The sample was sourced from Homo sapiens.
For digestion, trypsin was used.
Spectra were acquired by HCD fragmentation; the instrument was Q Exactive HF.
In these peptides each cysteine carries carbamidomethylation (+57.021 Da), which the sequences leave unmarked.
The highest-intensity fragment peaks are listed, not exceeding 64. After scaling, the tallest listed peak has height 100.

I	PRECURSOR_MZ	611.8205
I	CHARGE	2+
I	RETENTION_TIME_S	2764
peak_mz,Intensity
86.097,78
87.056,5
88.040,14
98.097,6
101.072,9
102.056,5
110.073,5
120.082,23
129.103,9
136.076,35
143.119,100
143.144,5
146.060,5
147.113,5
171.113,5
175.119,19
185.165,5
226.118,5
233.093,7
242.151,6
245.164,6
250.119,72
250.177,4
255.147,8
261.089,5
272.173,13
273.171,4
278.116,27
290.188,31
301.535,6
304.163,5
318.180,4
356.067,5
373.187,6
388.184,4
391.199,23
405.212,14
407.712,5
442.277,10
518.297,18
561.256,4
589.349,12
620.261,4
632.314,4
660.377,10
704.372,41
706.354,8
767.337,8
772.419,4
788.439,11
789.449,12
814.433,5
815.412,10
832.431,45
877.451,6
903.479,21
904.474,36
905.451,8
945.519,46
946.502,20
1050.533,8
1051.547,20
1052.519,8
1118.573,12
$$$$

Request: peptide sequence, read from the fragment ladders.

The precursor has m/z 611.8205 and charge 2+, which gives a neutral mass of 1221.626 Da.

Reading from the C-terminal end, the y series starts at water plus a proton (19.018):
y1 175.119: +156.101 = R
y2 304.163: +129.044 = E
y3 405.212: +101.049 = T
y4 518.297: +113.085 = L/I
y5 704.372: +186.075 = W
y6 832.431: +128.059 = Q
y7 945.519: +113.088 = L/I
Subtract the last y ion from the whole peptide (MH+): 277.11 = a gap consistent with N + Y

Beginning at a proton (1.007), read the b ions from the N-terminus:
b2 278.116: +277.109 = a gap consistent with N + Y
b3 391.199: +113.083 = L/I

Reading, N- to C-terminus: (277.109 Da)LQWLTER (unresolved stretches are given as masses). L = Leu or Ile.

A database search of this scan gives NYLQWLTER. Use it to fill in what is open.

The gap of 277.109 is NY, calculated 277.106.
The peptide's calculated mass is 1221.614 Da.

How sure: 0.99
Fragment ions:
175.119	y(1)
304.163	y(2)
405.212	y(3)
518.297	y(4)
704.372	y(5)
832.431	y(6)
945.519	y(7)
278.116	b(2)
391.199	b(3)
388.184	y(3)-NH3
814.433	y(6)-H2O
815.412	y(6)-NH3
407.712	y(6)-H2O++
261.089	b(2)-NH3
373.187	b(3)-H2O
87.056	a(1)
250.119	a(2)
242.151	internal-LQ
86.097	imm(L/I)
101.072	imm(Q)
102.056	imm(E)
136.076	imm(Y)